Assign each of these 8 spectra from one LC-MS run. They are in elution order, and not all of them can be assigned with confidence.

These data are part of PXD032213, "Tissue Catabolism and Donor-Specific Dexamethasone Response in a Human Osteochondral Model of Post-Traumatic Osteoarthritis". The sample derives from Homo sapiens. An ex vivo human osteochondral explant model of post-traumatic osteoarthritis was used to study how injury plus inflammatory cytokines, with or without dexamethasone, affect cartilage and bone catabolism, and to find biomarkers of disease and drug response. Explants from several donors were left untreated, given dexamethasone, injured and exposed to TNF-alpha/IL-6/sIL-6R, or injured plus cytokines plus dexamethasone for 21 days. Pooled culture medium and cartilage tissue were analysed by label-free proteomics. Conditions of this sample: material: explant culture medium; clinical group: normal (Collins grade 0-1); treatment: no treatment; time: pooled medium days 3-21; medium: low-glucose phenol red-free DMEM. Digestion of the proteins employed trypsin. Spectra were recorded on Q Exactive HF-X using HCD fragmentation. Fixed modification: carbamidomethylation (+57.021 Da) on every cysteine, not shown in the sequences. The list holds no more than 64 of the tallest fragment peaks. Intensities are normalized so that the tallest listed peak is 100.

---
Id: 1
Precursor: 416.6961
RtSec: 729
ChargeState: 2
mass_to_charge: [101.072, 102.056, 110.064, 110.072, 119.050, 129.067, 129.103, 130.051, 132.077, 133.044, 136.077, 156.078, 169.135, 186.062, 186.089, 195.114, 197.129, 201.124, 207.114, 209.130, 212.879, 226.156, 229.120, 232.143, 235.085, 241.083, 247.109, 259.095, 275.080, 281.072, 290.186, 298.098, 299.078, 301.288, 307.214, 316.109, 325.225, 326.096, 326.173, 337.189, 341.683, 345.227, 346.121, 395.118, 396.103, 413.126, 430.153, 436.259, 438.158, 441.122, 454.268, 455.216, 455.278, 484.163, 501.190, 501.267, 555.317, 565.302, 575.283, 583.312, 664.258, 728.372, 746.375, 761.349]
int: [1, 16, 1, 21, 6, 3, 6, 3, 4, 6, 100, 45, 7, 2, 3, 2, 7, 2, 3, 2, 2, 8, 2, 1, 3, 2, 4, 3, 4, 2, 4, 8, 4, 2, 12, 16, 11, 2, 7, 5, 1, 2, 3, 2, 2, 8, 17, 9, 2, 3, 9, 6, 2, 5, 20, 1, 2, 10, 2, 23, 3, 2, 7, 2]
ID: AGEDDLGR
Estimated confidence: 70%
Lower-ranked matches: none of these, probability 30%
Fragment ions: 102.056 [immonium E]; 129.067 [b2]; 575.283 [y5]; 761.349 [y7]; 345.227 [y3]; 232.143 [y2]; 101.072 [a2]

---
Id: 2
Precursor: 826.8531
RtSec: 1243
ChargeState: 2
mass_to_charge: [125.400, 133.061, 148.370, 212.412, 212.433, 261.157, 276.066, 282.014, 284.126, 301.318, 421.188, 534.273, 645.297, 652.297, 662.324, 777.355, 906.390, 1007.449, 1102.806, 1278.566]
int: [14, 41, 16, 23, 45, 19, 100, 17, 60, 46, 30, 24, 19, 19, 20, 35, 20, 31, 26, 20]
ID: DCVGDVTEN(deam)QICNK
Estimated confidence: 90%
Lower-ranked matches: DCVGDVTENQ(deam)ICNK, probability 5%
The peaks do not settle the modification site.
Fragment ions (top candidate): 276.066 [b2]; 777.355 [y6]; 1007.449 [y8]; 421.188 [y3]; 534.273 [y4]; 1278.566 [y11]; 662.324 [y5]; 906.390 [y7]; 645.297 [y5-NH3]; 261.157 [y2]

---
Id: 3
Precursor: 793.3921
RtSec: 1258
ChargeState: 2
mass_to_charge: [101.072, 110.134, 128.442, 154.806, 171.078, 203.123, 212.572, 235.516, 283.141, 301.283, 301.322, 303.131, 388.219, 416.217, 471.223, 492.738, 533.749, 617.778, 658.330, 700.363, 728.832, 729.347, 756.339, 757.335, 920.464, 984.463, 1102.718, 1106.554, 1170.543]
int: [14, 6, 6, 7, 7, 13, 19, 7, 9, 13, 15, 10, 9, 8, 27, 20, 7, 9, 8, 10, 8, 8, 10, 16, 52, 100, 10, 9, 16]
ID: STGGISVP(ox)GPM(ox)GPSGPR
Estimated confidence: 15%
Lower-ranked matches: STGGISVP(ox)GP(ox)MGPSGPR, probability 5%; STGGISVP(ox)GPMGP(ox)SGPR, probability 5%; STGGISVP(ox)GPMGPSGP(ox)R, probability 5%; none of these, probability 70%
The peaks do not settle the modification site.
Fragment ions (top candidate): 984.463 [y10]; 920.464 [y10-CH4SO]; 492.738 [y10^2]; 1170.543 [b13]; 303.131 [b4]; 388.219 [a5]; 1106.554 [b13-CH4SO]; 416.217 [b5]; 171.078 [b2-H2O]; 533.749 [y11-NH3^2]

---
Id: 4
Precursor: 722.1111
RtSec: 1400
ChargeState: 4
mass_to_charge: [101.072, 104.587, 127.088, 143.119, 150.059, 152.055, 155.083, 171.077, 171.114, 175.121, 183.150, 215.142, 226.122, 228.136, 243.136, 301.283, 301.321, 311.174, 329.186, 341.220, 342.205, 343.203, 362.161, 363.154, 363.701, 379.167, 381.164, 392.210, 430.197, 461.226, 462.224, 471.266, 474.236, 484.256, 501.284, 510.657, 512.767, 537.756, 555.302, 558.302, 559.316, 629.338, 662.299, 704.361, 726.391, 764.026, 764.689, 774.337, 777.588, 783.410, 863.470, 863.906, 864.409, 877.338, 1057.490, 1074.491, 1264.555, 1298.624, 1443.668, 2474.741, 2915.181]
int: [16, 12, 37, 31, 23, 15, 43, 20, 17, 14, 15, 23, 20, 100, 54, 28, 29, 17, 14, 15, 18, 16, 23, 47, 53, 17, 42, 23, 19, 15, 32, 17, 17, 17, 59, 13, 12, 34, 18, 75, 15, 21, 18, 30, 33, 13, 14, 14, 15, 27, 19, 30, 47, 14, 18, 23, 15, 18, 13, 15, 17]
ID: GLTGPIGPP(ox)GP(ox)AGAP(ox)GDKGESGPSGPAGPTGAR
Estimated confidence: 20%
Lower-ranked matches: GLTGPIGPP(ox)GPAGAP(ox)GDKGESGP(ox)SGPAGPTGAR, probability 10%; none of these, probability 70%
The peaks do not settle the modification site.
Fragment ions (top candidate): 558.302 [y6]; 501.284 [y5]; 363.701 [y8^2]; 726.391 [y8]; 143.119 [a2]; 704.361 [y16-H2O^2]; 783.410 [y9]; 392.210 [y9^2]; 629.338 [y7]; 226.122 [int. GPA]; 430.197 [int. DKGE]; 863.470 [b10]; 1298.624 [y30-H2O^2]; 311.174 [b4-H2O]; 171.114 [b2]; 484.256 [y11^2]; 329.186 [b4]; 175.121 [y1]; 764.026 [y26^3]; 512.767 [y12^2]

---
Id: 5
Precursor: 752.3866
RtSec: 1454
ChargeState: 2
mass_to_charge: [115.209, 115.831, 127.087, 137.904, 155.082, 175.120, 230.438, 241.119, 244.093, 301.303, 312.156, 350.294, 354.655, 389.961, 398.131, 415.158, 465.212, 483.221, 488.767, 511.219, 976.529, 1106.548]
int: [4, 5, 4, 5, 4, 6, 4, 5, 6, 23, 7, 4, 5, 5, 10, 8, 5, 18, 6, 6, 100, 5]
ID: DGANGIP(ox)GPIGPP(ox)GPR
Estimated confidence: 30%
Lower-ranked matches: none of these, probability 70%
Fragment ions: 976.529 [y10]; 398.131 [b5-NH3]; 415.158 [b5]; 511.219 [b6-NH3]; 175.120 [y1]; 244.093 [b3]; 488.767 [y10^2]; 155.082 [int. GP]; 127.087 [int. GP-CO]

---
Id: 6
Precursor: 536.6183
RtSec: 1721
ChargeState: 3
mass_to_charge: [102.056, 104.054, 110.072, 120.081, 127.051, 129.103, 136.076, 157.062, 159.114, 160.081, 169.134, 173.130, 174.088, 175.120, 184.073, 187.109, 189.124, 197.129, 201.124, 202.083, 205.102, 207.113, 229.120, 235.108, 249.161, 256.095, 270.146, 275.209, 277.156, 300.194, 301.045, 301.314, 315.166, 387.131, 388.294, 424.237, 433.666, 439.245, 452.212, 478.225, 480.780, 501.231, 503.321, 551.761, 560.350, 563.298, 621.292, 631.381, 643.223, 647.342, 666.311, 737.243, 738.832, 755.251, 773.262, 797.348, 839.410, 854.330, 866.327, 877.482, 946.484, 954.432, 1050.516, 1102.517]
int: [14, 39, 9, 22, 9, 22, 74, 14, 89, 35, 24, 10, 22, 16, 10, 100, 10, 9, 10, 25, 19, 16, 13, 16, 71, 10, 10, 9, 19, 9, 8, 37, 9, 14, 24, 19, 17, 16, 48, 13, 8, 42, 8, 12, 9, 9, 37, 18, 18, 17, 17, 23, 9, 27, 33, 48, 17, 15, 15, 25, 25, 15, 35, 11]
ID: NSIAYLDEAAGN(deam)LKK
Estimated confidence: 90%
Fragment ions: 136.076 [immonium Y]; 946.484 [y9]; 202.083 [b2]; 388.294 [y3]; 174.088 [a2]; 129.103 [y1-H2O]; 631.381 [y6]; 647.342 [y12^2]; 102.056 [immonium E]; 184.073 [b2-H2O]; 315.166 [b3]; 275.209 [y2]; 503.321 [y4]

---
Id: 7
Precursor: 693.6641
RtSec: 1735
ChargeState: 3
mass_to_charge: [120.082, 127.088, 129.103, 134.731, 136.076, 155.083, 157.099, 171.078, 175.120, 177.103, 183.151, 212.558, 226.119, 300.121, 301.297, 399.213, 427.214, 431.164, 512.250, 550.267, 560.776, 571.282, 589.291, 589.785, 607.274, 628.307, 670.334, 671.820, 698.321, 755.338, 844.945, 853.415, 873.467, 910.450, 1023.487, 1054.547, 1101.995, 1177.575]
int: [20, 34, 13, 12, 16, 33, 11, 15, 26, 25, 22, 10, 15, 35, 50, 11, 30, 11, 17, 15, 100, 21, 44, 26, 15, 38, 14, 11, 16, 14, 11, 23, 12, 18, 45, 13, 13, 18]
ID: GFP(ox)GEMGPIGPP(ox)GPQGPP(ox)GER
Estimated confidence: 30%
Lower-ranked matches: none of these, probability 70%
Fragment ions: 560.776 [y11^2]; 1023.487 [y10]; 589.291 [y12^2]; 628.307 [y6]; 300.121 [int. P(ox)GE]; 127.088 [int. GP-CO]; 155.083 [int. GP]; 427.214 [y8^2]; 175.120 [y1]; 177.103 [a2]; 853.415 [y8]; 571.282 [y5]; 120.082 [immonium F]; 910.450 [y9]; 1177.575 [y12]; 512.250 [y10^2]; 550.267 [int. PP(ox)GPQG]; 171.078 [int. P(ox)G]; 226.119 [int. PQ]; 431.164 [int. P(ox)GEM]

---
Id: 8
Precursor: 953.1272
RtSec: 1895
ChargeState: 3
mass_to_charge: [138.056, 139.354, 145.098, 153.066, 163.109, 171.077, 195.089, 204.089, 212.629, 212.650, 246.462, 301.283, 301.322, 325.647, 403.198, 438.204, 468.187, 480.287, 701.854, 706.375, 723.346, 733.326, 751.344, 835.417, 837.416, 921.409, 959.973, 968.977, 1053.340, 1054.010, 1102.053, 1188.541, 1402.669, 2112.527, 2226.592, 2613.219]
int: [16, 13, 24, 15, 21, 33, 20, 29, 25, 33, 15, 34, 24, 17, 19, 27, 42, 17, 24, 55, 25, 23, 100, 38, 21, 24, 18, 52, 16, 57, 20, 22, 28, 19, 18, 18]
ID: none found